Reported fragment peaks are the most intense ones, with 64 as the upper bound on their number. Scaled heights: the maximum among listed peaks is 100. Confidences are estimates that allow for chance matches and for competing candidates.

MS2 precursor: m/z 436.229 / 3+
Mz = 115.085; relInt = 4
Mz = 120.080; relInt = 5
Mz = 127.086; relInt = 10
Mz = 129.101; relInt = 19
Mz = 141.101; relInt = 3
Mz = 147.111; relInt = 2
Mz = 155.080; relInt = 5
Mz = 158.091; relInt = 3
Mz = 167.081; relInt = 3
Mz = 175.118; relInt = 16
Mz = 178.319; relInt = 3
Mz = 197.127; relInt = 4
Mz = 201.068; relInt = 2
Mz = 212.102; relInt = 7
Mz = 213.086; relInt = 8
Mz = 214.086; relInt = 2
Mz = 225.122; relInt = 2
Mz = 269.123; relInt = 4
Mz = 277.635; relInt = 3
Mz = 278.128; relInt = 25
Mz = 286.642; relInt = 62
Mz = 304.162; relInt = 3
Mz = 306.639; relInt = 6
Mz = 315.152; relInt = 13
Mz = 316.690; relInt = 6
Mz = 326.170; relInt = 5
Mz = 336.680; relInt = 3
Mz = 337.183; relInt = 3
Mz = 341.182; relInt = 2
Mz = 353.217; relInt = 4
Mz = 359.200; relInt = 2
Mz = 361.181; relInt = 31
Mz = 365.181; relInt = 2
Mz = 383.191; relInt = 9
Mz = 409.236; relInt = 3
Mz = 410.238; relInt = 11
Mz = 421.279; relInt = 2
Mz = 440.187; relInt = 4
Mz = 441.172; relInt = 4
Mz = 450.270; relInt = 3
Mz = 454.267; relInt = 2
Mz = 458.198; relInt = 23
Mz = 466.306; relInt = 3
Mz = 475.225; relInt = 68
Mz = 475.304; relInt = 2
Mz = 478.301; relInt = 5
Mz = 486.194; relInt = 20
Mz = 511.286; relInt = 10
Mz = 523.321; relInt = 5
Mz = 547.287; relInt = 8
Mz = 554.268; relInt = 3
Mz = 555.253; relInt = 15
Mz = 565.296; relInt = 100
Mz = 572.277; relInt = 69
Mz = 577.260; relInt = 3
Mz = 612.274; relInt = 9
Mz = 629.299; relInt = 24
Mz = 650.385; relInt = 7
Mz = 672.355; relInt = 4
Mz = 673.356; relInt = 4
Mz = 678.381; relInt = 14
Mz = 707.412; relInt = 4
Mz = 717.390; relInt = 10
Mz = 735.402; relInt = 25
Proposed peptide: (-18.01)-ELKPDLGPNGER
How sure: leaning
Matched peaks:
  127.086 GP-28 internal
  155.080 GP internal
  158.091 y1-17
  175.118 y1
  197.127 a2
  212.102 PN internal
  213.086 PD internal
  225.122 b2
  269.123 GPN internal
  277.635 y5-18^2
  278.128 y5-17^2
  286.642 y5^2
  304.162 y2
  306.639 y6-17^2
  315.152 y6^2
  326.170 PDL internal
  341.182 KPD internal
  353.217 b3
  359.200 b7-18^2
  361.181 y3
  383.191 PDLG internal
  450.270 b4
  454.267 LKPD internal
  458.198 y4-17
  475.225 y4
  547.287 b5-18
  554.268 y5-18
  555.253 y5-17
  565.296 b5
  572.277 y5
  612.274 y6-17
  629.299 y6
  650.385 a6
  678.381 b6
  707.412 a7
  717.390 b7-18
  735.402 b7

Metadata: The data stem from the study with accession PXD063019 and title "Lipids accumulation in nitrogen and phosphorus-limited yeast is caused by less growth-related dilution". Species listed for the study: Yarrowia lipolytica and Rhodotorula toruloides. Conditions of this sample: strain: IFO0880; material: cells; method: label-free data-dependent acquisition, Orbitrap Fusion Lumos. Protease used: trypsin. How were the ions fragmented? By HCD.